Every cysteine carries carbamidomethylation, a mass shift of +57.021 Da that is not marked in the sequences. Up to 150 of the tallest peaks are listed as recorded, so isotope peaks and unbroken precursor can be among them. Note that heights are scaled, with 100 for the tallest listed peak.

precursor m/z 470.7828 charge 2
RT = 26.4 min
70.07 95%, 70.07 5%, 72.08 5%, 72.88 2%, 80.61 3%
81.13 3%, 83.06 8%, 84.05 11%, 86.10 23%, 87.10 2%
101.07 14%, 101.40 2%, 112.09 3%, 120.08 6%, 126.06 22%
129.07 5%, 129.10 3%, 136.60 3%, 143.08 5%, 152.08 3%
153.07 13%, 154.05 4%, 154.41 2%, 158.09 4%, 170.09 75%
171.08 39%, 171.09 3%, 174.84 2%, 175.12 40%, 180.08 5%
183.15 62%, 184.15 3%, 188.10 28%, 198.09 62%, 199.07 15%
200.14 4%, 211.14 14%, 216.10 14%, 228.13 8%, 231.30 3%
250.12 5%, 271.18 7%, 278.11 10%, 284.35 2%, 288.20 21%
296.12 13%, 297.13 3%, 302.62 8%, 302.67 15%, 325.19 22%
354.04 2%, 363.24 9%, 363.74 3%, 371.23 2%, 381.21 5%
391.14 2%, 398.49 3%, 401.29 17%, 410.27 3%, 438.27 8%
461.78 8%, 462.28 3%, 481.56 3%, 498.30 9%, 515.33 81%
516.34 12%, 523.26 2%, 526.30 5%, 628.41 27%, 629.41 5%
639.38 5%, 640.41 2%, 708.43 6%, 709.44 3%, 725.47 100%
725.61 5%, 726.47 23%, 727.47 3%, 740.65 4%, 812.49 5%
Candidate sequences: {"QSPINIIR": "high, 99%"}
Modifications: none
Molecular formula: C41H73N13O12
Calculated monoisotopic mass: 939.5502 Da
Precursor mass error: +0.9 ppm
Backbone bonds with an ion: 7 of 7
Species: Echinococcus multilocularis
Neutral mass: 939.551 Da
Order not fixed by the main ion series: none
Ions assigned: y1+ (175.12), y2+ (288.20), y3+ (401.29), y4+ (515.33), y5+ (628.41), y6+ (725.47), y6++ (363.24), y7+ (812.49), b2+ (216.10), y1-NH3+ (158.09), y2-NH3+ (271.18), y4-NH3+ (498.30), b2-H2O+ (198.09), b2-NH3+ (199.07), b3-NH3+ (296.12), a1+ (101.07), a2+ (188.10), p-H2O++ (461.78), int PI-CO (183.15), int IN-CO (200.14), int PI (211.14), int IN (228.13), int PIN (325.19), int PINI (438.27), immonium P (70.07), immonium Q-NH3 (84.05), immonium L/I (86.10), immonium R-NH3 (112.09), immonium L/I iso1 (87.10), int PI-CO iso1 (184.15), b3-NH3+ iso1 (297.13), y6++ iso1 (363.74), p-H2O++ iso1 (462.28), y4+ iso1 (516.34), y5+ iso1 (629.41), y6+ iso1 (726.47)

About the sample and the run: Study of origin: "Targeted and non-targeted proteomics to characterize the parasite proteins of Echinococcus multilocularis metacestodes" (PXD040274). The sample material stems from Echinococcus multilocularis. Conditions of this sample: material: metacestode vesicle tissue; method: nanoLC C18, Q Exactive, data-dependent label-free. The proteins were cleaved with trypsin. Fragment ions were generated by HCD.